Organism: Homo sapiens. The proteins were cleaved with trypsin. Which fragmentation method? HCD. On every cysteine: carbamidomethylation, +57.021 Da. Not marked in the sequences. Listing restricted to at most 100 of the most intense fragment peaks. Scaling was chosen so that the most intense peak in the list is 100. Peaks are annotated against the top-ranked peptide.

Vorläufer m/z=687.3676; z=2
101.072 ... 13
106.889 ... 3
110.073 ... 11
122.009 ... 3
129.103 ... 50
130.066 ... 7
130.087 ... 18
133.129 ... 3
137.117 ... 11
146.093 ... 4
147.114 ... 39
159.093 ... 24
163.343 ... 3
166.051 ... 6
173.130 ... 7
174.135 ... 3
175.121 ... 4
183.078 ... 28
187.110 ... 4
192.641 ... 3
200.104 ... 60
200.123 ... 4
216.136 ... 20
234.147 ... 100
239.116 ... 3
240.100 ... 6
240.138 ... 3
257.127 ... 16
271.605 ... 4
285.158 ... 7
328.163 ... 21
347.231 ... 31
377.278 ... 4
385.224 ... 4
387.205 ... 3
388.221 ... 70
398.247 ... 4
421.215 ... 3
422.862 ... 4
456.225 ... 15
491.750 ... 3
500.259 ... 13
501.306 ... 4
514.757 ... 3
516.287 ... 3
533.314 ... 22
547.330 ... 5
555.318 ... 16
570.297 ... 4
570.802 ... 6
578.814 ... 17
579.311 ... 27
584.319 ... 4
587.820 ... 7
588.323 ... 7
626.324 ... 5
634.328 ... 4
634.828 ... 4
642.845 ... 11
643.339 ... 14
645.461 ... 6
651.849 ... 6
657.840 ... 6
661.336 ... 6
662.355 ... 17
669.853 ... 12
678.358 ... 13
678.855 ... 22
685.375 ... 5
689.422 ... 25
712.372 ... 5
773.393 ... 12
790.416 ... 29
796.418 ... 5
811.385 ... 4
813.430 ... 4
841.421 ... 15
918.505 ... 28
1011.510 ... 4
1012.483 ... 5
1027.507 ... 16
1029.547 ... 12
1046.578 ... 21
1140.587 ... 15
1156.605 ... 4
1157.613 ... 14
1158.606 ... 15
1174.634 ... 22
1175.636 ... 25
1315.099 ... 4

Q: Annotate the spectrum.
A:
ion	m/z
y1 +K	147.11
y2 +S	234.15
y3 +L	347.23
y4 +W	533.31
y5 +E	662.36
y6 +Q	790.42
y7 +K	918.51
y8 +Q	1046.58
y9 +Q	1174.63
y9++	587.82
y10++ +Q	651.85
b2 +AQ	200.10
b3 +Q	328.16
b4 +Q	456.23
b5 +K	584.32
b6 +Q	712.37
b7 +E	841.42
b7++	421.22
b8 +W	1027.51
b9 +L	1140.59
b9++	570.80
y1-H2O	129.10
y1-NH3	130.09
y2-H2O	216.14
y4-NH3	516.29
y6-NH3	773.39
y8-NH3	1029.55
y9-H2O	1156.61
y9-NH3	1157.61
y9-H2O++	578.81
y9-NH3++	579.31
y10-H2O++	642.85
y10-NH3++	643.34
b2-NH3	183.08
a7	813.43
parent-H2O++	678.36
parent-NH3++	678.86
internal QQ	257.13
internal QQK	385.22
internal WLS	387.21
imm. Q	101.07
imm. W	159.09
y9++ isotope	588.32
y9-NH3 isotope	1158.61
y9 isotope	1175.64

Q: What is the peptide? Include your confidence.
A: AQQQKQEWLSK
Confidence: 0.99
Not ruled out: none

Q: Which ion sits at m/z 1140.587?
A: Ion b9 is the peak at m/z 1140.587: the first 9 residues (AQQQKQEWL), charge 1+.

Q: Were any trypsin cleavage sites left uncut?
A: The peptide has 1, after K5.